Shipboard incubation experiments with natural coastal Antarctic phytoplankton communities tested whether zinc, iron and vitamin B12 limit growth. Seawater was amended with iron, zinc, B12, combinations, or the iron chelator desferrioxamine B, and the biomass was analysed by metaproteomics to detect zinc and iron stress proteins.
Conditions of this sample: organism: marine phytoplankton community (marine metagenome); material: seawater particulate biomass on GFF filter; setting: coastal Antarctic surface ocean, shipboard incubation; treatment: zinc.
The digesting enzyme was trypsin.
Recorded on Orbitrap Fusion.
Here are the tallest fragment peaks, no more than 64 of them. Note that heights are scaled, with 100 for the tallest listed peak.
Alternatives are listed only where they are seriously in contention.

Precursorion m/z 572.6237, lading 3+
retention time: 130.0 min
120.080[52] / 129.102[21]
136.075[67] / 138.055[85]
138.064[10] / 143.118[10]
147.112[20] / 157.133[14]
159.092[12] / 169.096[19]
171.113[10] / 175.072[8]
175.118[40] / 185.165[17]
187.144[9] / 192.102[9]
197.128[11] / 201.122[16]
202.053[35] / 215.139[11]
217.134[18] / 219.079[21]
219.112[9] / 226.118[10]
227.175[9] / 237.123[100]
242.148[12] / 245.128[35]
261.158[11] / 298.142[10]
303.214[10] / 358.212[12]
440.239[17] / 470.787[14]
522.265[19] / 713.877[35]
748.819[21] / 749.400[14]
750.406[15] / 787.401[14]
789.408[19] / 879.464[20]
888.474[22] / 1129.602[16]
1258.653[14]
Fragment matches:
175.118: y1
219.079: b2
226.118: b3-CH4SO
303.214: y2
713.877: y12++
749.400: y13++
789.408: y6
888.474: y7
1129.602: y9
1258.653: y10
Proposed peptides: {"AM(ox)APAEQLVEEVEKR": "firm"}
PTMs: oxidation on M2
Monoisotopic mass: 1714.8560 Da
Mass error: -3.9 ppm
Bond coverage: 8 of 14
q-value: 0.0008
Neutral mass: 1714.849 Da
Order not fixed by the main ion series: A1-M2, P4-A5, Q7-L8, E10-E13